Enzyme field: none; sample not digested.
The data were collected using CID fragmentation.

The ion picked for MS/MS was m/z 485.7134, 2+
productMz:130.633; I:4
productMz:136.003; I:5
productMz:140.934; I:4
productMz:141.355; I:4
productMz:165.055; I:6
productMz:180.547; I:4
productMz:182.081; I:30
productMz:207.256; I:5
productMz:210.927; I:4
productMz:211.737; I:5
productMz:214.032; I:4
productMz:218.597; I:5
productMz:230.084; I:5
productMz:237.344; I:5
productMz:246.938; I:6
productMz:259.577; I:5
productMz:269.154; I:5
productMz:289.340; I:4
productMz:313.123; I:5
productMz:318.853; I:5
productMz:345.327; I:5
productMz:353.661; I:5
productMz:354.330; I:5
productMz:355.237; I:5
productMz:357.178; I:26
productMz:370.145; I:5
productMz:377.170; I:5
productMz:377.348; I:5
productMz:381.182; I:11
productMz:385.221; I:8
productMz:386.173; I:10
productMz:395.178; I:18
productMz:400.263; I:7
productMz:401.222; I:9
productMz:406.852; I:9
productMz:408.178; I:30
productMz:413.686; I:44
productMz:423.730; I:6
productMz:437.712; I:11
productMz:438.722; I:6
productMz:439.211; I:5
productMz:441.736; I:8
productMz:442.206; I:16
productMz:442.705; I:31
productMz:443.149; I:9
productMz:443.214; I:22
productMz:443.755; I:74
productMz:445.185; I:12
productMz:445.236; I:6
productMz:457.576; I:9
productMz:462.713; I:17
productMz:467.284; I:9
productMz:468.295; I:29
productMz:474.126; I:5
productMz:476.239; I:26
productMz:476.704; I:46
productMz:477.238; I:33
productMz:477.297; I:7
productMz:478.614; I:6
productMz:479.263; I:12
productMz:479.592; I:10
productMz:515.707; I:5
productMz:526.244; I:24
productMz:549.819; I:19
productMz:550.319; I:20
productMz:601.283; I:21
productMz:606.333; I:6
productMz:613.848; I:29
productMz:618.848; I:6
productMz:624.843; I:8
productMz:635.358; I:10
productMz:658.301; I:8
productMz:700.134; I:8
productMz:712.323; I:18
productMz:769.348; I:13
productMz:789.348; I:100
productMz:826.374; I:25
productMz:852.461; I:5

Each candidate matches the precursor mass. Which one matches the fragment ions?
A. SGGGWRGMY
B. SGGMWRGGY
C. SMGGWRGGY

A, peptide SGGGWRGMY.

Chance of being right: 0.99
Ions assigned: 182.081 [y1], 313.123 [y2], 370.145 [y3], 526.244 [y4], 712.323 [y5], 769.348 [y6], 826.374 [y7], 413.686 [y7(2+)], 442.206 [y8(2+)], 445.185 [b5], 601.283 [b6], 658.301 [b7], 789.348 [b8], 395.178 [b8(2+)], 386.173 [b8-18(2+)], 476.704 [precursor-18(2+)]